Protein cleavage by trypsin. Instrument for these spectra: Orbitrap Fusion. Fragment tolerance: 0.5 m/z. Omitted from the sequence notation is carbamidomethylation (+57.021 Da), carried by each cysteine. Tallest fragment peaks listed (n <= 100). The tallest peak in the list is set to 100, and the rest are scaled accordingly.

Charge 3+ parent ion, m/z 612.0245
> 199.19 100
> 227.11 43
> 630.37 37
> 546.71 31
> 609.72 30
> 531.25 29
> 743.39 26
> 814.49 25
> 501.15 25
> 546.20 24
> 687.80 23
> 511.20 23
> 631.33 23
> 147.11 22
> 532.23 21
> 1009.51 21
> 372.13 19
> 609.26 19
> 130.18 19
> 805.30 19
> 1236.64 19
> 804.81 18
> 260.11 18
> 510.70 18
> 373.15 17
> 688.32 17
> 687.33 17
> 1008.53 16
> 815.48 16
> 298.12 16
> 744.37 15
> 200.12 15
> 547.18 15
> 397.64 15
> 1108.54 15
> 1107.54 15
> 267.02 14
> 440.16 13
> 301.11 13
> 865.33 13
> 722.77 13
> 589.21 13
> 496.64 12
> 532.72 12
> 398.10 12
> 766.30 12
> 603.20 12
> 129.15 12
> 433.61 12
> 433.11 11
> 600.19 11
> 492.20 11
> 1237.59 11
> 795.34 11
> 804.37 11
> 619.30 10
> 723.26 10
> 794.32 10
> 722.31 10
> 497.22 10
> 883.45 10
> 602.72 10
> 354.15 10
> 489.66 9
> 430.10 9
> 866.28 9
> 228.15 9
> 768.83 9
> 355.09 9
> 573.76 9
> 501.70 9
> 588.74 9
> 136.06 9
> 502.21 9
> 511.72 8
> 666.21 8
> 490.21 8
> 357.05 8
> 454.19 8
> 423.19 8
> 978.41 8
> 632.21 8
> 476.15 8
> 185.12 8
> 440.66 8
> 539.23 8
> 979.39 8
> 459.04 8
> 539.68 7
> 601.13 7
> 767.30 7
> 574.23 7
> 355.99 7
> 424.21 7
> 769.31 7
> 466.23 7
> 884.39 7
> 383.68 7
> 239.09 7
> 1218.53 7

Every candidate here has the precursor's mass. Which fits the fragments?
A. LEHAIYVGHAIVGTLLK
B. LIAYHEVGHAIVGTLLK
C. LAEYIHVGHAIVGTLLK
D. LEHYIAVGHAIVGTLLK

(B)

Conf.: 99%
Annotation:
m/z 147.11: y1 +K
m/z 260.11: y2 +L
m/z 531.25: y5 +GTL
m/z 630.37: y6 +V
m/z 743.39: y7 +I
m/z 814.49: y8 +A
m/z 476.15: y9^2 +H
m/z 1008.53: y10 +G
m/z 1107.54: y11 +V
m/z 1236.64: y12 +E
m/z 619.30: y12^2
m/z 687.80: y13^2 +H
m/z 768.83: y14^2 +Y
m/z 804.37: y15^2 +A
m/z 574.23: y16^3 +I
m/z 227.11: b2 +LI
m/z 298.12: b3 +A
m/z 883.45: b8
m/z 511.20: b9^2 +H
m/z 546.71: b10^2 +A
m/z 603.20: b11^2 +I
m/z 199.19: a2
m/z 136.06: imm. Y
m/z 744.37: y7 13C
m/z 815.48: y8 13C
m/z 884.39: b8 13C
m/z 1237.59: y12 13C